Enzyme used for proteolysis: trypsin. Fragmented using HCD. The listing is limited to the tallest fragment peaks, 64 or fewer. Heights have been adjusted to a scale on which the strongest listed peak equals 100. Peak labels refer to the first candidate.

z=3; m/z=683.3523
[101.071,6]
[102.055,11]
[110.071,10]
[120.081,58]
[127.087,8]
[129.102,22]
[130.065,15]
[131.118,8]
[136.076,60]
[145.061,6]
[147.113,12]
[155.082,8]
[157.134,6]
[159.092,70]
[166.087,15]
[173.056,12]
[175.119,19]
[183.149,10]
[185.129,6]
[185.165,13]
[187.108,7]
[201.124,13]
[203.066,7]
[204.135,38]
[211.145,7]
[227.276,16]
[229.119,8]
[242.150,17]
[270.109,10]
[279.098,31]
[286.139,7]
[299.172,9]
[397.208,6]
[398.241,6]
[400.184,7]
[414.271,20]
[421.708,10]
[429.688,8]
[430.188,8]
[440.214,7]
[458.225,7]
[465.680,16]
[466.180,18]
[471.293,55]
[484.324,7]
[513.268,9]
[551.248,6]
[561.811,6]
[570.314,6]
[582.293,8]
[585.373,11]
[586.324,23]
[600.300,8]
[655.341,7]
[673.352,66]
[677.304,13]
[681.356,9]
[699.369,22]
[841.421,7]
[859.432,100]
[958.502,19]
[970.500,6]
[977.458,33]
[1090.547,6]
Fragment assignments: 101.071 -> immonium Q, 127.087 -> int(GP-CO), 129.102 -> y1-H2O, 136.076 -> immonium Y, 145.061 -> int(DG-CO), 147.113 -> y1, 155.082 -> int(GP), 159.092 -> immonium W, 173.056 -> int(DG), 183.149 -> int(PL-CO), 187.108 -> y2-NH3, 201.124 -> int(DL-CO), 203.066 -> int(DS), 204.135 -> y2, 211.145 -> int(PL), 229.119 -> int(DL), 242.150 -> b2, 270.109 -> int(DGP), 279.098 -> int(YD), 299.172 -> b3, 398.241 -> b4, 400.184 -> int(QGVD), 414.271 -> y4, 421.708 -> y8-NH3++, 471.293 -> y5, 513.268 -> b5, 582.293 -> b6-H2O, 586.324 -> y6, 600.300 -> b6, 655.341 -> y7-H2O, 673.352 -> y7, 681.356 -> b7-H2O, 699.369 -> b7, 841.421 -> y8-H2O, 859.432 -> y8, 958.502 -> y9, 977.458 -> b9, 1090.547 -> b10
Proposed peptide: IQGVDSVYDLVWSDGPLGK
P(correct): 0.99
Close rivals: -
Calculated monoisotopic mass: 2047.0262 Da
Error: +4.3 ppm
Explained intensity: 72%
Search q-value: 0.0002
Cleavage: one end was not made by the enzyme
Stretches of unproven order: I1-Q2, Y8-D9, P16-L17